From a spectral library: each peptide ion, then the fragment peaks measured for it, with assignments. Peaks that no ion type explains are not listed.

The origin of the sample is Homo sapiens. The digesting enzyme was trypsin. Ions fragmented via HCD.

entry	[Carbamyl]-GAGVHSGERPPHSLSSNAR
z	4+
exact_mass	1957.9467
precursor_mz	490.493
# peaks
201.122 ... 44 <internal-SL>,
229.093 ... 223 <b3>,
294.155 ... 109 <internal-GVH>,
360.199 ... 95 <y3>,
381.188 ... 77 <internal-GVHS>,
409.199 ... 147 <b12+++>,
438.210 ... 69 <b13+++>,
447.230 ... 237 <y4>,
447.725 ... 200 <y17++++>,
447.979 ... 107 <y17++++ 13C>,
465.486 ... 85 <y18++++>,
465.739 ... 63 <y18++++ 13C>,
485.991 ... 63 <prec-H2O++++>,
486.238 ... 101 <prec-NH3++++>,
498.917 ... 109 <y14+++>,
533.274 ... 80 <y10++>,
534.262 ... 999 <y5>,
544.603 ... 827 <y15+++>,
596.633 ... 408 <y17+++>,
613.296 ... 95 <b12++>,
620.309 ... 311 <y18+++>,
647.342 ... 252 <y6>,
704.355 ... 273 <y13++>,
734.374 ... 281 <y7>,
738.870 ... 92 <y14-H2O++>,
739.365 ... 140 <y14-NH3++>,
747.871 ... 663 <y14++>,
816.403 ... 69 <y15++>
Posterior probability: 0.99

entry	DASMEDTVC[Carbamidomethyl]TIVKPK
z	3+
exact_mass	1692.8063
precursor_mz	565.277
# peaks
129.102 ... 487 <y1-H2O>,
130.087 ... 106 <y1-NH3>,
133.043 ... 116 <C(cam) immonium>,
147.113 ... 186 <y1>,
159.076 ... 999 <a2>,
187.071 ... 405 <b2>,
226.155 ... 145 <y2-H2O>,
244.166 ... 462 <y2>,
256.092 ... 97 <b3-H2O>,
274.103 ... 136 <b3>,
372.261 ... 233 <y3>,
471.330 ... 142 <y4>,
474.238 ... 103 <internal-VC[Carbamidomethyl]TI>,
584.415 ... 109 <y5>,
845.491 ... 308 <y7>,
944.558 ... 98 <y8>,
1160.645 ... 68 <y10>
Posterior probability: 0.99